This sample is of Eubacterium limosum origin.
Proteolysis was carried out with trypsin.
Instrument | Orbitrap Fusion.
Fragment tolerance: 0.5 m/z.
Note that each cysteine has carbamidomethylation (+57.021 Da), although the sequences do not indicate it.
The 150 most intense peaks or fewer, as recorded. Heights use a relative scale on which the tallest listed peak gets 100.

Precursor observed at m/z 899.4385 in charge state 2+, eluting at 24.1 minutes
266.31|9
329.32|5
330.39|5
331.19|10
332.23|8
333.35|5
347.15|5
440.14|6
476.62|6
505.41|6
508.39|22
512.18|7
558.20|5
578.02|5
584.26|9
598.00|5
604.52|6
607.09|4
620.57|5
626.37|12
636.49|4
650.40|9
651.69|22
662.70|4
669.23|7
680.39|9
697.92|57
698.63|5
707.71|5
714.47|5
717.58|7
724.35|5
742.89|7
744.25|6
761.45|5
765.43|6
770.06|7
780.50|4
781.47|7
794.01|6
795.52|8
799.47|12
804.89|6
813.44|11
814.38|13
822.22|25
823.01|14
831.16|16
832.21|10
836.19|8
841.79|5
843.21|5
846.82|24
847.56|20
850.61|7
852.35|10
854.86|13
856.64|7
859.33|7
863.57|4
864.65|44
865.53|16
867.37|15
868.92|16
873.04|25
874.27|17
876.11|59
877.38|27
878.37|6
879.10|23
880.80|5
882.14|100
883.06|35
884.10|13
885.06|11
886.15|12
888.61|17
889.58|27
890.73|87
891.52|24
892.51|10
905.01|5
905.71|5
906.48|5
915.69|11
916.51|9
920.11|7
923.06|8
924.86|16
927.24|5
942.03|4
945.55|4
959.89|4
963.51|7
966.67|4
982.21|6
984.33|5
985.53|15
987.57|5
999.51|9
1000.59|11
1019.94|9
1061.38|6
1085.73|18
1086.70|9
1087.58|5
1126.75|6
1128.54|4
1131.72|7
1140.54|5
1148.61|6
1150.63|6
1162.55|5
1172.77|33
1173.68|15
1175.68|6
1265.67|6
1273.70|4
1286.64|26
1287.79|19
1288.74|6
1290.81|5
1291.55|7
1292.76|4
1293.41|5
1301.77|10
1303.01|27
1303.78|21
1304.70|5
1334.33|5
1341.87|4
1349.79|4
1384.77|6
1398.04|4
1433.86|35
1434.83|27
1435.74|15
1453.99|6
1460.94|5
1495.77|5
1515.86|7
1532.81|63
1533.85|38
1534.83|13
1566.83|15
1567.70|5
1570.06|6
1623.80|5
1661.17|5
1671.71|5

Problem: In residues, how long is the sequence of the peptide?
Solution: It has 15 residues.

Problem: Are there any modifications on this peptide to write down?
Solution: Modifications to report: none.

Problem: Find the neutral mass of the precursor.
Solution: Using (m/z − 1.00728) × 2, the mass is 1796.862 Da.

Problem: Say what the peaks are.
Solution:
266.31  b2
347.15  b3-18
508.39  y4
626.37  b5
636.49  y5
781.47  y6-18
799.47  y6
814.38  b7
831.16  y14^2
890.73  prec-18^2
999.51  b9
1085.73  y9
1086.70  y9 13C
1162.55  b10
1172.77  y10
1173.68  y10 13C
1273.70  b11-17
1286.64  y11
1287.79  y11 13C
1290.81  b11
1433.86  y12
1434.83  y12 13C
1515.86  y13-17
1532.81  y13
1533.85  y13 13C
1566.83  b13
1567.70  b13 13C
1623.80  b14

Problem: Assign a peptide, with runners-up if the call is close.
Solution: HQVFNSTGQYQYLGR
Match probability: 0.99